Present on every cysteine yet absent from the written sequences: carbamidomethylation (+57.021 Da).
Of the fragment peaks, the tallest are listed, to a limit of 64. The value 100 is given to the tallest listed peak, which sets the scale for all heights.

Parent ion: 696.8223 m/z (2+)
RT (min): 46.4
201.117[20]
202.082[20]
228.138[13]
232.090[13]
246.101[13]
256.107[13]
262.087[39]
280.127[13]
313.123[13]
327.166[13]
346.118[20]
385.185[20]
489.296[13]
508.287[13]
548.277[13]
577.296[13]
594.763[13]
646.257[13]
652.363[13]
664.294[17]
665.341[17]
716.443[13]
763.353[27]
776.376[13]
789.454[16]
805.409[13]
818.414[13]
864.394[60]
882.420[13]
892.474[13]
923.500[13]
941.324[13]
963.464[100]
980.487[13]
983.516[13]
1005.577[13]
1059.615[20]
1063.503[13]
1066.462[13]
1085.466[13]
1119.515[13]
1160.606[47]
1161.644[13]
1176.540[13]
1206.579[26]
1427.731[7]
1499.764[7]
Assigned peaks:
y6	763.35
y7 +T	864.39
y8 +V	963.46
y11 +SGV	1206.58
Possible sequences:
#1 DASGVVTCLDEAR	90%
Modifications: only the fixed ones | Theoretical neutral mass: 1391.6351 Da | Precursor error: -3.6 ppm | Matched intensity: 24% | Backbone bonds with an ion: 4 of 12 | Observed mass: 1391.630 Da

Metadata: Source organism: Oncorhynchus mykiss. Sample conditions: material: posterior intestinal mucosa; treatment: Yersinia ruckeri biotype 1 (CSF007-82) bath exposure; time: 3 days post exposure; extract: FASP tryptic digest. Proteins were proteolysed with trypsin. MS instrument: TripleTOF 5600.